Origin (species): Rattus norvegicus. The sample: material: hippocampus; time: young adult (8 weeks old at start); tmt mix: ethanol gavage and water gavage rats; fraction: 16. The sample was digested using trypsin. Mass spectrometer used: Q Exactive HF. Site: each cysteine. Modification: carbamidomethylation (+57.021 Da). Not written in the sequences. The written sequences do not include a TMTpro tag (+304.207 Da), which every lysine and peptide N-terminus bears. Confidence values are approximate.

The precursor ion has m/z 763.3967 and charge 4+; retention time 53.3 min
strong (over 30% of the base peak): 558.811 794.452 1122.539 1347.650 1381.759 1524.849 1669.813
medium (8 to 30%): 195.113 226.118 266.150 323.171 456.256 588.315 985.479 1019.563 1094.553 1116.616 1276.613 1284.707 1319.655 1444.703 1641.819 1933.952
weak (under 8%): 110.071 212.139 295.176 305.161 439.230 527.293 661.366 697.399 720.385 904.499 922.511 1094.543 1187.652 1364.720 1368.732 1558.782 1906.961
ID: YSEATEHPGAPPQPPAPPQPGLAPPSR
Posterior probability: 0.99
Modified residues: only the fixed ones; Formula: C131[13C]7H209N35[15N]2O41; Calculated mass: 3049.5582 Da; Backbone bonds with an ion: 15 of 26; Protein's organism: Rattus norvegicus
Fragment annotation: b10 1347.650 | b13 1669.813 | y8 794.452 | y14 1381.759 | y11^2+ 558.811 | b7 1122.539 | y11 1116.616 | y10 1019.563 | internal PPQ 323.171 | b6 985.479 | a10 1319.655 | a13 1641.819 | y4 456.256 | b9 1276.613 | internal APP 266.150 | y13 1284.707 | internal PPQPPA 588.315 | b11 1444.703 | internal PQ 226.118 | internal PP 195.113 | y12 1187.652 | a7 1094.543 | imm. H 110.071 | y14-17 1364.720 | y5 527.293 | y9 922.511 | y7 697.399 | y4-17 439.230 | y9-18 904.499